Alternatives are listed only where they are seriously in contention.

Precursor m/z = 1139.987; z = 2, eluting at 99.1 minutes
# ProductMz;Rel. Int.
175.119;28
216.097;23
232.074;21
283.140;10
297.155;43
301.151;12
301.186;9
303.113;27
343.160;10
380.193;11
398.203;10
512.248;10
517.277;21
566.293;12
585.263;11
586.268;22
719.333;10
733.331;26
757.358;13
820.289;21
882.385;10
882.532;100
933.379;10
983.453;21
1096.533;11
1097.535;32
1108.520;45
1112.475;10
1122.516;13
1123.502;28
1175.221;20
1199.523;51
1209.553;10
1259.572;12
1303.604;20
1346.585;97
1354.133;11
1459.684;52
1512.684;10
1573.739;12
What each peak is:
175.119 → y1
719.333 → y6
882.385 → y7
983.453 → y8
1112.475 → y9
1199.523 → y10
1346.585 → y11
1459.684 → y12
232.074 → b2
303.113 → b3
820.289 → b7
933.379 → b8
283.140 → int(TQA-H2O)
301.151 → int(TQA)
Likeliest peptide: C[Carbamidomethyl]AAC[Carbamidomethyl]DELIFSETYTQAEDR (0.99)
PTMs: carbamidomethylation on C1 and carbamidomethylation on C4
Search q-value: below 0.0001
Precursor neutral mass: 2277.959 Da

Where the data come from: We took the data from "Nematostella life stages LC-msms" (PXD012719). Sample: Nematostella vectensis. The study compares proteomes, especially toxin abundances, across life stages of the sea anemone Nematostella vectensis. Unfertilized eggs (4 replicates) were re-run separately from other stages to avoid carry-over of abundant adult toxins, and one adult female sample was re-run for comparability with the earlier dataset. The sample was digested using trypsin. Fragmentation: HCD; instrument: Q Exactive.